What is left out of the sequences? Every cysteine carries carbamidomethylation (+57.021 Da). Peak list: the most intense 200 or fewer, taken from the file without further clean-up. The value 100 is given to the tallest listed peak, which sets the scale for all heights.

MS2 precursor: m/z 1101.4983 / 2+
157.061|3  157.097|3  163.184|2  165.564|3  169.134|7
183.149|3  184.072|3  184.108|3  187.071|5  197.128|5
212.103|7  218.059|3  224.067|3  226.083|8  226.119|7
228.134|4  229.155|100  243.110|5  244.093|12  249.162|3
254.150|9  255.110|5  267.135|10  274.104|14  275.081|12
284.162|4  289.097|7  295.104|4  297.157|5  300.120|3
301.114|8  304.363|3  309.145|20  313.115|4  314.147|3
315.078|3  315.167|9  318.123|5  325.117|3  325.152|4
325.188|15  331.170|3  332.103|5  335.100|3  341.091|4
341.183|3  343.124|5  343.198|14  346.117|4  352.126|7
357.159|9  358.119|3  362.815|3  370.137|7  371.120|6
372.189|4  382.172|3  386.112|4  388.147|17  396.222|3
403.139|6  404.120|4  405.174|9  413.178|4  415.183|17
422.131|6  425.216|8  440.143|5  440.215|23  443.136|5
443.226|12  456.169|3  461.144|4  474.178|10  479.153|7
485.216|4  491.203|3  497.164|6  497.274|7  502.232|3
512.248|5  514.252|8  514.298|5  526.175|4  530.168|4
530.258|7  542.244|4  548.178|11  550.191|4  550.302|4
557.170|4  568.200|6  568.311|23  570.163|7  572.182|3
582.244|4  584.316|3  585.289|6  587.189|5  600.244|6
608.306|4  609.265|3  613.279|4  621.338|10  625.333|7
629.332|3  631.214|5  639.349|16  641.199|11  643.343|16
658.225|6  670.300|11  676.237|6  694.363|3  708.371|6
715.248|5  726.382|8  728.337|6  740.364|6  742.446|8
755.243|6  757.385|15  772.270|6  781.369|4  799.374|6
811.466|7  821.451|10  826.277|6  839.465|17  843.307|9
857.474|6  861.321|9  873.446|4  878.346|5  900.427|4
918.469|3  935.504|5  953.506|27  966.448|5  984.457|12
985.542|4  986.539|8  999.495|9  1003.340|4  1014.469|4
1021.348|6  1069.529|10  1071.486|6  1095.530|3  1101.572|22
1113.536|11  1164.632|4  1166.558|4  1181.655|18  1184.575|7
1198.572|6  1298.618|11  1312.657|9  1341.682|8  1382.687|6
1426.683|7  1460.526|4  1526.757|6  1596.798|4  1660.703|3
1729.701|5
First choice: SGENCGAGGACPVGADKASINPL (0.90)
Molecular formula: C88H144N28O34S2
Share of listed intensity explained: 37%
Cleavages seen: 11 of 22
From protein: Probable holocytochrome-c-type synthase (cchl-1, P53703)
Annotation: 229.155: y2, 343.198: y3, 742.446: y7, 857.474: y8, 985.542: y10, 1181.655: y12, 1341.682: y13, 1526.757: y16, 274.104: b3, 388.147: b4, 548.178: b5, 676.237: b7, 861.321: b10, 1021.348: b11, 325.188: y3-H2O, 839.465: y8-H2O, 1164.632: y12-NH3, 370.137: b4-H2O, 371.120: b4-NH3, 530.168: b5-H2O, 587.189: b6-H2O, 658.225: b7-H2O, 715.248: b8-H2O, 772.270: b9-H2O, 843.307: b10-H2O, 1003.340: b11-H2O, 1729.701: b19-NH3, 228.134: int. VGA, 243.110: int. GAGG, 244.093: int. GAD, 254.150: int. PVG, 289.097: int. CGA, 301.114: int. GEN, 315.167: int. ADK, 332.103: int. NCG, 346.117: int. CGAG, 357.159: int. CPV, 372.189: int. GADK, 403.139: int. NCGA, 440.215: int. PVGAD, 461.144: int. GENC, 568.311: int. PVGADK

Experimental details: Origin (species): Caenorhabditis elegans. Sample details: strain: syp-4::ha(ie29); gfp::cosa-1(meIs8); genotype: HA-tagged SYP-4, GFP-tagged COSA-1; material: meiotic nuclei from germline; time: young adult (48 hours after L1); medium: peptone-enriched nematode growth medium with E. coli OP50; treatment: bait: anti-HA antibody (SYP-4::HA); extract: anti-HA immunoprecipitation, in-gel digestion. The protein sample was treated with chymotrypsin for digestion.